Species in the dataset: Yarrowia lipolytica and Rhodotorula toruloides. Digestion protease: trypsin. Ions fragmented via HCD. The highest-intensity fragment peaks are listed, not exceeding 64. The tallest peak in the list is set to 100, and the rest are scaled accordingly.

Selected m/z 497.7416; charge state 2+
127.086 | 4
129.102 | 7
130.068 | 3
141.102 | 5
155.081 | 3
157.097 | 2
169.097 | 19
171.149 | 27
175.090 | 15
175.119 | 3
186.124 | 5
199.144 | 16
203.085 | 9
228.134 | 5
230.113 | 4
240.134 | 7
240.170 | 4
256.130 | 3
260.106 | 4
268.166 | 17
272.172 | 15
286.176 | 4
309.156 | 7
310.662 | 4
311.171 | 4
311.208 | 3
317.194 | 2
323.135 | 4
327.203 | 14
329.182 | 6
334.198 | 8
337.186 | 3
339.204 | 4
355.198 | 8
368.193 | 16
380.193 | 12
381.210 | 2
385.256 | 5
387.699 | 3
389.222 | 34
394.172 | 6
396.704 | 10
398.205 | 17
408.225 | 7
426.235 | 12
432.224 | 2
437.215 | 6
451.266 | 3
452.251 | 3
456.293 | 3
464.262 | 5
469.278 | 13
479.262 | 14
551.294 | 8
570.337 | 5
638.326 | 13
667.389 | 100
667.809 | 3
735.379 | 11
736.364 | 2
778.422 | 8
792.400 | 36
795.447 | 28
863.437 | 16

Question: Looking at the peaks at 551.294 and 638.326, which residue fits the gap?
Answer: Spacing 87.032 -> serine (S), residue mass 87.032.

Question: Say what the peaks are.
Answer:
175.09,a2
175.12,y1
203.09,b2
260.11,b3
310.66,y6-H2O(2+)
317.19,y3
368.19,y7(2+)
387.70,y8-H2O(2+)
396.70,y8(2+)
432.22,y9(2+)
464.26,y4
551.29,y5
638.33,y6
735.38,y7
792.40,y8
863.44,y9

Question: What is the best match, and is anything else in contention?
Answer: MAGPSSFAAR, probability 99%
Another precursor seems to contribute: VVQPNALPR, charge 2, m/z 497.29; its peaks: b2 199.14, y2 272.17, b3 327.20, y3 385.26, y4 456.29, y5 570.34, y6 667.39, y7 795.45